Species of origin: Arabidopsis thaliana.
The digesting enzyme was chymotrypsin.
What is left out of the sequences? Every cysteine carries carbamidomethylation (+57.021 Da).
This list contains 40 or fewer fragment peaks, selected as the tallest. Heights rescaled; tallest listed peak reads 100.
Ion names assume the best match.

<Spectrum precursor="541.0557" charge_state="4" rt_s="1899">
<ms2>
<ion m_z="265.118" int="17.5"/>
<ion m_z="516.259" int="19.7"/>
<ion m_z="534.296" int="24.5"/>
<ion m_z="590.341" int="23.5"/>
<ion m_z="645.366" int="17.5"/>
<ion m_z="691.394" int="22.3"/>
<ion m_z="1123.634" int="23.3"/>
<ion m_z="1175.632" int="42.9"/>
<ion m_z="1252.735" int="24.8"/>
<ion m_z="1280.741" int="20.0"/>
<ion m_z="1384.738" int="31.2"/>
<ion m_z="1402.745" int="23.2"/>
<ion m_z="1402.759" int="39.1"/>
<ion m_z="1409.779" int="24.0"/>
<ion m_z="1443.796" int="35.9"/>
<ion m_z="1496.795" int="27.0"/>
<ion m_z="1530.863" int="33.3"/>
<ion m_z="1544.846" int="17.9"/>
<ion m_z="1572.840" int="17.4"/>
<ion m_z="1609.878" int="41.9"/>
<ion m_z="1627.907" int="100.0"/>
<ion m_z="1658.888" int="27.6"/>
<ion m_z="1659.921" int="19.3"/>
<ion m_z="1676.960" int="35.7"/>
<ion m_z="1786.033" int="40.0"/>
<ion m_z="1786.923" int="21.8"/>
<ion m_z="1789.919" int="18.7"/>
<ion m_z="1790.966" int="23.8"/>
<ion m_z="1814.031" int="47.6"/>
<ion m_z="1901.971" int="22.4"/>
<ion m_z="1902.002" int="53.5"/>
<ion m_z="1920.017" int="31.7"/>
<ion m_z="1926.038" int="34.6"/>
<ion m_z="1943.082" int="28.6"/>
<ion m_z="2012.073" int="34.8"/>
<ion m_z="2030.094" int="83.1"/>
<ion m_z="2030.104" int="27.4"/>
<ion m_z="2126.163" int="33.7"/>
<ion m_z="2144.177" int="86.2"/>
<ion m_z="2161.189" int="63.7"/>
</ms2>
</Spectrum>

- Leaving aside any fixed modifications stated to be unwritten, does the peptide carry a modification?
  No, none.

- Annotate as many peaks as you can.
  534.30 [b4] | 590.34 [internal PKNIH] | 1123.63 [b9] | 1175.63 [y10] | 1384.74 [y12-H2O] | 1402.76 [y12] | 1530.86 [y13] | 1609.88 [y14-H2O] | 1627.91 [y14] | 1659.92 [b14-NH3] | 1676.96 [b14] | 1786.03 [a15] | 1790.97 [y15] | 1814.03 [b15] | 1902.00 [y16-H2O] | 1920.02 [y16] | 1926.04 [b16-NH3] | 1943.08 [b16] | 2012.07 [b17-H2O] | 2030.09 [b17] | 2161.19 [precursor]

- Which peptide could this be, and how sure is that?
  * KIEYPKNIHLIRGNHESL (high)